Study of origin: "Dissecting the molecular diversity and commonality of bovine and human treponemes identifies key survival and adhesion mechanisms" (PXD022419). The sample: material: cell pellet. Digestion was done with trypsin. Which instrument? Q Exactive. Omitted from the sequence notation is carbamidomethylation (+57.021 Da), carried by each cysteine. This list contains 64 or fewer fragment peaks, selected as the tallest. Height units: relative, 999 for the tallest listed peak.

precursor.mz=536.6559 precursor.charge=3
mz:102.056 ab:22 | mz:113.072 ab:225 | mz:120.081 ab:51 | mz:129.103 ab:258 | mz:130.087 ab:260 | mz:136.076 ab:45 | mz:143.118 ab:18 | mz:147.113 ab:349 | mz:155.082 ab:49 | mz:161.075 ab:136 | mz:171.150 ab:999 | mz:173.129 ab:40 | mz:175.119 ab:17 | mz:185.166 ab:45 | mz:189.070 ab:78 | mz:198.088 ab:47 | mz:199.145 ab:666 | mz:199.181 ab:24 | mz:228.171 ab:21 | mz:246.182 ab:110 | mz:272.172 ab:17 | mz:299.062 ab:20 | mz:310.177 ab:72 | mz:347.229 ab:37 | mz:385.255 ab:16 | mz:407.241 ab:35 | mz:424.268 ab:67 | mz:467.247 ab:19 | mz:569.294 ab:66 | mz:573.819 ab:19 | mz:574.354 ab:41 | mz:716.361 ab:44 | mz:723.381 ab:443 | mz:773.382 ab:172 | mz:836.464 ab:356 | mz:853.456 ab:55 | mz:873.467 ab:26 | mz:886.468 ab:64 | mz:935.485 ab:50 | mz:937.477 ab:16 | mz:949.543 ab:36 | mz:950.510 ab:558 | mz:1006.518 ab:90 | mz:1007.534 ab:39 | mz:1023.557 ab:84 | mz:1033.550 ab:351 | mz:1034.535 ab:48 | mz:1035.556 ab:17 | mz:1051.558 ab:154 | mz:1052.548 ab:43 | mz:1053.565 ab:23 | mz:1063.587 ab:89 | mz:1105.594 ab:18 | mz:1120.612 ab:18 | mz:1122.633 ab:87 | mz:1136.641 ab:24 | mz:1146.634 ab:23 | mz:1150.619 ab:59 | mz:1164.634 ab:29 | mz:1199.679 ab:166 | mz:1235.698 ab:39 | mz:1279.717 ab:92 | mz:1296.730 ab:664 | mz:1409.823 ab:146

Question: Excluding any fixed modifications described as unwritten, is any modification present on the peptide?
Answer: The answer is no.

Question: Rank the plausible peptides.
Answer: VVLPGIRPSDLNTVK
Match probability: 0.99

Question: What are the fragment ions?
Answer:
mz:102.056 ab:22 [?] | mz:113.072 ab:225 [?] | mz:120.081 ab:51 [?] | mz:129.103 ab:258 [y1-H2O] | mz:130.087 ab:260 [y1-NH3] | mz:136.076 ab:45 [?] | mz:143.118 ab:18 [?] | mz:147.113 ab:349 [y1] | mz:155.082 ab:49 [internal-PG] | mz:161.075 ab:136 [?] | mz:171.150 ab:999 [a2] | mz:173.129 ab:40 [?] | mz:175.119 ab:17 [?] | mz:185.166 ab:45 [?] | mz:189.070 ab:78 [?] | mz:198.088 ab:47 [?] | mz:199.145 ab:666 [b2] | mz:199.181 ab:24 [?] | mz:228.171 ab:21 [y2-H2O] | mz:246.182 ab:110 [y2] | mz:272.172 ab:17 [?] | mz:299.062 ab:20 [?] | mz:310.177 ab:72 [?] | mz:347.229 ab:37 [y3] | mz:385.255 ab:16 [?] | mz:407.241 ab:35 [?] | mz:424.268 ab:67 [internal-PGIR] | mz:467.247 ab:19 [?] | mz:569.294 ab:66 [?] | mz:573.819 ab:19 [?] | mz:574.354 ab:41 [y5] | mz:716.361 ab:44 [?] | mz:723.381 ab:443 [?] | mz:773.382 ab:172 [?] | mz:836.464 ab:356 [?] | mz:853.456 ab:55 [?] | mz:873.467 ab:26 [y8] | mz:886.468 ab:64 [?] | mz:935.485 ab:50 [?] | mz:937.477 ab:16 [?] | mz:949.543 ab:36 [?] | mz:950.510 ab:558 [?] | mz:1006.518 ab:90 [?] | mz:1007.534 ab:39 [?] | mz:1023.557 ab:84 [?] | mz:1033.550 ab:351 [?] | mz:1034.535 ab:48 [?] | mz:1035.556 ab:17 [?] | mz:1051.558 ab:154 [?] | mz:1052.548 ab:43 [?] | mz:1053.565 ab:23 [?] | mz:1063.587 ab:89 [?] | mz:1105.594 ab:18 [?] | mz:1120.612 ab:18 [?] | mz:1122.633 ab:87 [?] | mz:1136.641 ab:24 [?] | mz:1146.634 ab:23 [?] | mz:1150.619 ab:59 [?] | mz:1164.634 ab:29 [?] | mz:1199.679 ab:166 [y11] | mz:1235.698 ab:39 [?] | mz:1279.717 ab:92 [?] | mz:1296.730 ab:664 [y12] | mz:1409.823 ab:146 [y13]

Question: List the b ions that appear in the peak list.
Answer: b2.

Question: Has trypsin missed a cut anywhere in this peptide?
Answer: No missed sites.

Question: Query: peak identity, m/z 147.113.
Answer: m/z 147.113, ion y1, the last residue (K), charge 1+.